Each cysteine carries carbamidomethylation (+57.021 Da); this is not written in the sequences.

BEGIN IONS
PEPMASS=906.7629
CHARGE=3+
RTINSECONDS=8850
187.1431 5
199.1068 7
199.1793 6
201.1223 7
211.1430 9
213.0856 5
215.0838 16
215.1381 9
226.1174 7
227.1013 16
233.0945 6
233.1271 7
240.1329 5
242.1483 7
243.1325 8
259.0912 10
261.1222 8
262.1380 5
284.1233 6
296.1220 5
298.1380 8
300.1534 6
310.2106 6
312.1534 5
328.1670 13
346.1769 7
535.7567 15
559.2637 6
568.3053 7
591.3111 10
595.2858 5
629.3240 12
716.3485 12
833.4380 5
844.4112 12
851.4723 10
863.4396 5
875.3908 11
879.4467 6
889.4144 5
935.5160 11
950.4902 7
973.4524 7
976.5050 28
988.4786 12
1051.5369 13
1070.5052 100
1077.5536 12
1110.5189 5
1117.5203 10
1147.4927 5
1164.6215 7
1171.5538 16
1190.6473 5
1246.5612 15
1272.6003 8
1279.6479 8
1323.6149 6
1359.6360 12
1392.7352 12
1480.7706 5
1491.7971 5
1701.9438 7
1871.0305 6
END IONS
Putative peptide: VPDTVMTMIEELSTTPEQSPEVER, very high
PTMs: none; Molecular formula: C114H188N28O44S2; Bonds covered: 13 of 23; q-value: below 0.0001; Species: Sparus aurata; Residues whose order the peaks leave open: V1-D3, T4-M8, P20-R24
Labelled peaks:
m/z 300.1534: int. TTP
m/z 312.1534: b3
m/z 328.1670: int. TMI-H2O
m/z 346.1769: int. TMI
m/z 535.7567: y9^2+
m/z 629.3240: y5
m/z 716.3485: y6
m/z 844.4112: y7
m/z 875.3908: b8
m/z 973.4524: y8
m/z 988.4786: b9
m/z 1070.5052: y9
m/z 1117.5203: b10
m/z 1171.5538: y10
m/z 1246.5612: b11
m/z 1272.6003: y11
m/z 1359.6360: b12

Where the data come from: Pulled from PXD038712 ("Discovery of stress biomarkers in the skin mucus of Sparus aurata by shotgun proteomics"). Source organism: Sparus aurata. Recorded for this sample: material: skin mucus; treatment: hypoxia. Enzyme used for proteolysis: trypsin. What were the spectra measured on? Q Exactive.